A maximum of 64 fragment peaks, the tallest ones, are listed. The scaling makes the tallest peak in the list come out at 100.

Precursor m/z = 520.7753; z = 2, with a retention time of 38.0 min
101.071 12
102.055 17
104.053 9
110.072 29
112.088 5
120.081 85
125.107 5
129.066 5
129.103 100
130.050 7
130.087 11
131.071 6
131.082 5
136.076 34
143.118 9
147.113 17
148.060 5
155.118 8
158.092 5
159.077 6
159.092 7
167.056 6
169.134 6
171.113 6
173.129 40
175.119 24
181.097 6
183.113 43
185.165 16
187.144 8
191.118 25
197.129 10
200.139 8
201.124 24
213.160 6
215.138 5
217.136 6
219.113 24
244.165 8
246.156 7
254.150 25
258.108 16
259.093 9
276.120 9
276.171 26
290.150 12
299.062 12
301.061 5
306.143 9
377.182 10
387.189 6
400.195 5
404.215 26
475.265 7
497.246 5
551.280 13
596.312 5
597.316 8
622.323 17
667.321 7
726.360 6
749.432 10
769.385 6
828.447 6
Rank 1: LSAFAFKQE
Match probability: 99%
Formula: C49H73N11O14; Bonds covered: 7 of 8; Precursor neutral mass: 1039.536 Da
Marked peaks:
101.071 12 immonium Q
102.055 17 immonium E
104.053 9 unknown
110.072 29 unknown
112.088 5 unknown
120.081 85 immonium F
125.107 5 unknown
129.066 5 unknown
129.103 100 unknown
130.050 7 y1-H2O
130.087 11 unknown
131.071 6 unknown
131.082 5 unknown
136.076 34 unknown
143.118 9 unknown
147.113 17 unknown
148.060 5 y1
155.118 8 unknown
158.092 5 unknown
159.077 6 unknown
159.092 7 unknown
167.056 6 unknown
169.134 6 unknown
171.113 6 unknown
173.129 40 a2
175.119 24 unknown
181.097 6 unknown
183.113 43 b2-H2O
185.165 16 unknown
187.144 8 unknown
191.118 25 unknown
197.129 10 unknown
200.139 8 unknown
201.124 24 b2
213.160 6 unknown
215.138 5 unknown
217.136 6 unknown
219.113 24 unknown
244.165 8 a3
246.156 7 unknown
254.150 25 b3-H2O
258.108 16 y2-H2O
259.093 9 y2-NH3
276.120 9 y2
276.171 26 unknown
290.150 12 int AFA
299.062 12 unknown
301.061 5 unknown
306.143 9 int SAF
377.182 10 int SAFA
387.189 6 y3-NH3
400.195 5 unknown
404.215 26 y3
475.265 7 int AFKQ
497.246 5 unknown
551.280 13 y4
596.312 5 unknown
597.316 8 unknown
622.323 17 y5
667.321 7 unknown
726.360 6 unknown
749.432 10 unknown
769.385 6 y6
828.447 6 unknown

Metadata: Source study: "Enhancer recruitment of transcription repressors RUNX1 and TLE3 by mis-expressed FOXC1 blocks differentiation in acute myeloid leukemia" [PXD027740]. The material is from Homo sapiens. The study asks how mis-expressed FOXC1 blocks monocyte/macrophage differentiation in acute myeloid leukemia. RIME (rapid immunoprecipitation mass spectrometry of endogenous protein) with a FOXC1 antibody versus an IgG isotype control was used to identify FOXC1 chromatin-associated interaction partners in the Fujioka AML cell line and in primary AML cells. Conditions of this sample: strain: Fujioka; material: cultured cells, crosslinked nuclear lysate; clinical group: acute myeloid leukemia; treatment: FOXC1 antibody pull-down; extract: RIME immunoprecipitate. Enzymatic digestion was performed using trypsin. Instrument used: Q Exactive. Fragmentation used: HCD.